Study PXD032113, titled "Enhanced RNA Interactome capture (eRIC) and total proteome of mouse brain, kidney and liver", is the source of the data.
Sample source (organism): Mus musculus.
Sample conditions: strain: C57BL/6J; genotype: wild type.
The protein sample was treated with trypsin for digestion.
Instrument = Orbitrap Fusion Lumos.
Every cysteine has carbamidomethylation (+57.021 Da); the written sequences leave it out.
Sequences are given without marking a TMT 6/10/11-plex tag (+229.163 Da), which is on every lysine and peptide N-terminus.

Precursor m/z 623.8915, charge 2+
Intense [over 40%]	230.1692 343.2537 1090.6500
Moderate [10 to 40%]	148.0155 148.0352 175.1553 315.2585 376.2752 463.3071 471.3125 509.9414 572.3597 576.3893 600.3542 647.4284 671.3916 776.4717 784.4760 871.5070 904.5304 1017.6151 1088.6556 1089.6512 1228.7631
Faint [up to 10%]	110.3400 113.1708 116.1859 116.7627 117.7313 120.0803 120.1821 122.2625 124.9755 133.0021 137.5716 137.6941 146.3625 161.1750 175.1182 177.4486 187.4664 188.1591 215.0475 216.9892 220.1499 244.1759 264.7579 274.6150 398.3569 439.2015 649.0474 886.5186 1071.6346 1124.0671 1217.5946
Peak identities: 376.28 = y1; 463.31 = y2; 576.39 = y3; 647.43 = y4; 776.47 = y5; 904.53 = y6; 343.25 = b1; 471.31 = b2; 600.35 = b3; 671.39 = b4; 784.48 = b5; 871.51 = b6; 886.52 = y6-H2O; 315.26 = a1; 572.36 = a3; 230.17 = whole tag
Candidate: LQEALSK (prob. 0.99)
Molecular formula: C50[13C]8H101N11[15N]2O16 | Theoretical neutral mass: 1245.7698 Da | Precursor error: -1.1 ppm | Explained intensity: 54% | Bonds covered: 6 of 6 | Observed mass: 1245.768 Da | Residues the ladder does not order: none